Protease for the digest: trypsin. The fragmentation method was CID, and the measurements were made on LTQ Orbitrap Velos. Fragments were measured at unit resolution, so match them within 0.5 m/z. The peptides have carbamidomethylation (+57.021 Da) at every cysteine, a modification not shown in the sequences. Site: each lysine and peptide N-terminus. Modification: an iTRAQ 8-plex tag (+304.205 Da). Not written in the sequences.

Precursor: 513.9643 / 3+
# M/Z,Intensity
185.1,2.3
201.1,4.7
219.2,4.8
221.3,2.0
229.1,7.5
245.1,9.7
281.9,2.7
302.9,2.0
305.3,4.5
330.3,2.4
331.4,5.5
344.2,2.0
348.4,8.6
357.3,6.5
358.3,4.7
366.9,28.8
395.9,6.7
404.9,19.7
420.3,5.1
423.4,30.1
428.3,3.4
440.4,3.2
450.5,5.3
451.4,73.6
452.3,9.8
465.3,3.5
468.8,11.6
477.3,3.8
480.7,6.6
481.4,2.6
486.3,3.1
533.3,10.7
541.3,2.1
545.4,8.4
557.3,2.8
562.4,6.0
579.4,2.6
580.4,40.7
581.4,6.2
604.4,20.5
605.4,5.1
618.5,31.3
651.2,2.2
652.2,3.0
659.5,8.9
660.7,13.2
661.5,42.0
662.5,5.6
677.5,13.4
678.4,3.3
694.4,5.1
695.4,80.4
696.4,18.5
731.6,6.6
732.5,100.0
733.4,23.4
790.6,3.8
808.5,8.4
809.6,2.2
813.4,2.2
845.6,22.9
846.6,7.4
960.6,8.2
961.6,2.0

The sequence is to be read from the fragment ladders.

The neutral mass is 1538.871 Da for the 3+ precursor at m/z 513.9643.

The y series is read from the C-terminus and starts from water plus a proton (19.018):
y1 451.4: +432.4 = K(+304.21)
y2 580.4: +129.0 = E
y3 695.4: +115.0 = D
y4 808.5: +113.1 = L/I
Beyond the last y ion, up to the whole peptide (MH+): 731.4 = a gap (residues unknown)

Reading the b ions from the N-terminus, with a proton (1.007) as the start:
b1 420.3: +419.3 = D with the terminal +304.21
b2 533.3: +113.0 = L/I
b3 604.4: +71.1 = A
b4 661.5: +57.1 = G
b5 732.5: +71.0 = A
b6 845.6: +113.1 = L/I
b7 960.6: +115.0 = D
MH+ minus water minus the last b ion: 561.3 = tentatively E + K(+304.21), order unknown

Result: DLAGALDEK, 1538.877 Da (calculated). The ladders do not distinguish L from I.

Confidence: very high, 99%
What each peak is: 331.4 -> b4^2, 348.4 -> y3^2, 366.9 -> b5^2, 404.9 -> y4^2, 420.3 -> b1, 423.4 -> b6^2, 440.4 -> y5^2, 451.4 -> y1, 452.3 -> y1+i, 468.8 -> y6^2, 533.3 -> b2, 545.4 -> b8^2, 562.4 -> y2-H2O, 580.4 -> y2, 581.4 -> y2+i, 604.4 -> b3, 605.4 -> b3+i, 661.5 -> b4, 662.5 -> b4+i, 677.5 -> y3-H2O, 695.4 -> y3, 696.4 -> y3+i, 732.5 -> b5, 733.4 -> b5+i, 808.5 -> y4, 809.6 -> y4+i, 845.6 -> b6, 846.6 -> b6+i, 960.6 -> b7, 961.6 -> b7+i